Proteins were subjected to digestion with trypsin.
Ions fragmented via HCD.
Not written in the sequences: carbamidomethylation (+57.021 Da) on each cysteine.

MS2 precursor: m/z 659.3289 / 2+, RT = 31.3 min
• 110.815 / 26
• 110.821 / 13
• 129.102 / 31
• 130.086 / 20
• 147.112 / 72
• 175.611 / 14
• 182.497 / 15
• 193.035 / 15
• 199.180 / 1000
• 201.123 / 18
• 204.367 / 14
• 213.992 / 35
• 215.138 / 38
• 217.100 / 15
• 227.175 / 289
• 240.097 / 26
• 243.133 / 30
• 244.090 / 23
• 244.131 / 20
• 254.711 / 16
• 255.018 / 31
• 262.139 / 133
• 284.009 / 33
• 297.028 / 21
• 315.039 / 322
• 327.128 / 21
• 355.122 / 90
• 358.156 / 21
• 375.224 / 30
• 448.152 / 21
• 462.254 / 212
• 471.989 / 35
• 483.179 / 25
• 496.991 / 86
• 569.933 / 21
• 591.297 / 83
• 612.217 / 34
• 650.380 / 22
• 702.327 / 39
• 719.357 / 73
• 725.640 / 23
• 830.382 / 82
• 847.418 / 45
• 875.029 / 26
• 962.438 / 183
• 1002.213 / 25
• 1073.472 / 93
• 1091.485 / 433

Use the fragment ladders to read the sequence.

The precursor ion at m/z 659.3289 carries charge 2+, so its neutral mass is 1316.643 Da.

The y ions, taken from the C-terminus, build up from water plus a proton (19.018):
y1 147.112: +128.094 = K
y2 262.139: +115.027 = a gap consistent with D
y3 375.224: +113.085 = L/I
y4 462.254: +87.030 = S
y5 591.297: +129.043 = E
y6 719.357: +128.060 = Q
y7 847.418: +128.061 = Q
y8 962.438: +115.020 = D
y9 1091.485: +129.047 = E
Whole peptide (MH+) minus the last y ion: 226.17 = a gap consistent with L/I + L/I

Result: [226.17]EDQQESL[115.027]K, incomplete where a mass is shown. Any L could be I.

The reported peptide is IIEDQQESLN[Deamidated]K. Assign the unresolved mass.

Gap 226.17 -> II (226.168)
Gap 115.027 -> N[Deamidated] (115.027)
The peptide's calculated mass is 1316.646 Da.

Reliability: 99%
Annotation: 199.180 (a2); 1091.485 (y9); 227.175 (b2); 462.254 (y4); 962.438 (y8); 262.139 (y2); 1073.472 (y9-H2O); 591.297 (y5); 830.382 (y7-NH3); 719.357 (y6); 147.112 (y1); 847.418 (y7); 702.327 (y6-NH3); 215.138 (IE-CO internal); 129.102 (y1-H2O); 375.224 (y3); 243.133 (IE internal); 244.090 (DQ internal); 130.086 (y1-NH3); 201.123 (SL internal)